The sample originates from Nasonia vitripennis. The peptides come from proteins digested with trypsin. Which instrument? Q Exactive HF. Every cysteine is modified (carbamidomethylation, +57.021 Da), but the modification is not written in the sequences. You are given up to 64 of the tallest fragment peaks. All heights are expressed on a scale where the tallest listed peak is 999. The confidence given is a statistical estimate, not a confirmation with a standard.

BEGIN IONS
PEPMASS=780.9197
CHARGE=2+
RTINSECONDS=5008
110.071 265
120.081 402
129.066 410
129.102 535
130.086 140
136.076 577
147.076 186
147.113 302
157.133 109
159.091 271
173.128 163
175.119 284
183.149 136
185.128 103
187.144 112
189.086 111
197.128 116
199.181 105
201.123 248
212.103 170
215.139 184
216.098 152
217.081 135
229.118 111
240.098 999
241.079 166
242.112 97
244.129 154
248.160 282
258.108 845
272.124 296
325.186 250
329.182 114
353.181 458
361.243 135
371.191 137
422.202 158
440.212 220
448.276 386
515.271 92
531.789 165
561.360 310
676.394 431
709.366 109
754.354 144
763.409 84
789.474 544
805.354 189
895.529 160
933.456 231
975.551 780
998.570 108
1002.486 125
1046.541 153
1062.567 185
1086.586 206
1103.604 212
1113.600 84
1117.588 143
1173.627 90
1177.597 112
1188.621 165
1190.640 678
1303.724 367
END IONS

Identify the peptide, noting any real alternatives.
EQLSQWLDLSLTK, probability 99%

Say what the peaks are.
y1-H2O at 129.10 | y1-NH3 at 130.09 | y1 at 147.11 | imm. W at 159.09 | int(LS-CO) at 173.13 | int(LT-CO) at 187.14 | int(LT-H2O) at 197.13 | int(LS) at 201.12 | int(LT) at 215.14 | int(SQ) at 216.10 | int(LD) at 229.12 | b2-H2O at 240.10 | b2-NH3 at 241.08 | y2 at 248.16 | b2 at 258.11 | int(QLS) at 329.18 | b3-H2O at 353.18 | y3 at 361.24 | b3 at 371.19 | b4-H2O at 440.21 | y4 at 448.28 | y5 at 561.36 | b6-H2O at 754.35 | y7 at 789.47 | y8 at 975.55 | y9-NH3 at 1086.59 | y9 at 1103.60 | y10 at 1190.64 | y11 at 1303.72

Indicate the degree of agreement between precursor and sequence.
From the calculated m/z, 780.9170, an error of +3.4 ppm follows.